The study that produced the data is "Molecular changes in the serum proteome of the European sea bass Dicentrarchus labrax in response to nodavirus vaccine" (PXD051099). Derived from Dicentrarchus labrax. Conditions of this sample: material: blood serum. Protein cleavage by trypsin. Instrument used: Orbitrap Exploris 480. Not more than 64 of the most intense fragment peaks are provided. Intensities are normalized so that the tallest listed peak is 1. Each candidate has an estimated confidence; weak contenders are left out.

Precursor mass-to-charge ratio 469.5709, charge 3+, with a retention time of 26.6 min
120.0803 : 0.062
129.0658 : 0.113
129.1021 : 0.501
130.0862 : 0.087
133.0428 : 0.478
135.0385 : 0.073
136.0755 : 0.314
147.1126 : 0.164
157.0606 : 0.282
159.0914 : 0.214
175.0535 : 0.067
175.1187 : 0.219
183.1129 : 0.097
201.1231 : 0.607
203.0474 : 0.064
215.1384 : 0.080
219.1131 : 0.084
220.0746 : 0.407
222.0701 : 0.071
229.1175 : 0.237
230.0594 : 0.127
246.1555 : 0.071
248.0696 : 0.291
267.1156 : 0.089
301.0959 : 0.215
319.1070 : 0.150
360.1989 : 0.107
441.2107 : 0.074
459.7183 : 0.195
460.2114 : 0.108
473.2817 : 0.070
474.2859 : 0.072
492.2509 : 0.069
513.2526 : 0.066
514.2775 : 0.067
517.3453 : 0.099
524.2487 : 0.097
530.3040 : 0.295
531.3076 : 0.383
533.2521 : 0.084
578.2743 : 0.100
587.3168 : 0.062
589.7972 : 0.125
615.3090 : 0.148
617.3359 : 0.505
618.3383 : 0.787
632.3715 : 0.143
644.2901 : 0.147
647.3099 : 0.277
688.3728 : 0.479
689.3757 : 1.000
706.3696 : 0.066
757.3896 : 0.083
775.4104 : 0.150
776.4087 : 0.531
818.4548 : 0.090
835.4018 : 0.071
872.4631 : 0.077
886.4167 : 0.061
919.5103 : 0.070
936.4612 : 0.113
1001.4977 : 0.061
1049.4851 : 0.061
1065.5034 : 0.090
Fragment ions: 147.1126 = y(1), 441.2107 = y(3), 578.2743 = y(4), 706.3696 = y(5), 936.4612 = y(7), 1065.5034 = y(8), 533.2521 = y(8)++, 589.7972 = y(9)++, 647.3099 = y(10)++, 229.1175 = b(2), 129.1021 = y(1)-H2O, 130.0862 = y(1)-NH3, 514.2775 = y(4)-CH4SO, 872.4631 = y(7)-CH4SO, 1001.4977 = y(8)-CH4SO, 524.2487 = y(8)-H2O++, 615.3090 = y(10)-CH4SO++, 201.1231 = a(2), 120.0803 = imm(F)
Best hit: IDIETEKHM(+15.99)FK
Match confidence: 0.99
Formula: C62H99N15O20S; Mass error: -0.2 ppm; Matched intensity: 25%; Backbone bonds with an ion: 8 of 10; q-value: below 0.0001; Protein: Complement component C7 (c7a, A0A8C4FDD5); Species: Dicentrarchus labrax; Order taken from the database: T5-E6, M9-F10